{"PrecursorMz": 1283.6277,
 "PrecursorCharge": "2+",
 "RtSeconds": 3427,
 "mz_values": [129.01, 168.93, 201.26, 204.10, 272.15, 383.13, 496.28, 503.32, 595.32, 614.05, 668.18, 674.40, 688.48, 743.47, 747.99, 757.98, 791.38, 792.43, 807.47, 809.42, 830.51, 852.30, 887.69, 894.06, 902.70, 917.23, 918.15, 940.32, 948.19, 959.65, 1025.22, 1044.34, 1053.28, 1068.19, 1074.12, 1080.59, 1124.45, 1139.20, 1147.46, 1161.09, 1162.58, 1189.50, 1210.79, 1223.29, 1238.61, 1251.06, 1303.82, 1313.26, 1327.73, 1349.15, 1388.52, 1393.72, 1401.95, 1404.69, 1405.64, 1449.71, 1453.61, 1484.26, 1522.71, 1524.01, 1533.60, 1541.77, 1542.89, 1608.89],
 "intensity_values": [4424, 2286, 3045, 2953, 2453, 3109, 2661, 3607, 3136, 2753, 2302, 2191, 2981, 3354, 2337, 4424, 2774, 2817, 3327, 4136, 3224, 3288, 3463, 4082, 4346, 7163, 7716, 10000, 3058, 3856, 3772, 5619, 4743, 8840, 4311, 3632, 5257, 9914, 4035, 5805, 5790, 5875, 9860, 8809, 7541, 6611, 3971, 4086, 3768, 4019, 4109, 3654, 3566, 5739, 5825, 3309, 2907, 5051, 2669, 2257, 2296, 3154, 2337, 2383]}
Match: MNHIVTLSEHPSFDQAAGQAWVK (0.99)
Modifications: none
Molecular formula: C114H172N32O34S
Error: -1.0 ppm
Matched intensity: 31%
Bonds covered: 12 of 22
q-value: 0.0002
Order not shown by the fragments: M1-H3, T6-L7, S8-E9, P11-D14, G18-Q19, W21-V22
Peak labels: y4 (503.32); y6 (688.48); y8 (830.51); y13 (1404.69); y14 (1541.77); b3 (383.13); b4 (496.28); b5 (595.32); b7 (809.42); b10 (1162.58); b14 (1608.89); b20²⁺ (1068.19); b22²⁺ (1210.79); y1-H2O (129.01); b7-H2O (791.38); b7-NH3 (792.43); a6 (668.18); y21²⁺ or b21²⁺ (1161.09); y13 13C (1405.64); y14 13C (1542.89)

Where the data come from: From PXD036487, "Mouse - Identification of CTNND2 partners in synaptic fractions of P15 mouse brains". The origin of the sample is Mus musculus. Recorded for this sample: strain: Swiss; material: brain synaptic membrane fraction; time: postnatal day 15. The digesting enzyme was trypsin. Spectra were acquired by HCD fragmentation; the instrument was Orbitrap Fusion. Fragment masses are of low resolution, good to about 0.5 m/z.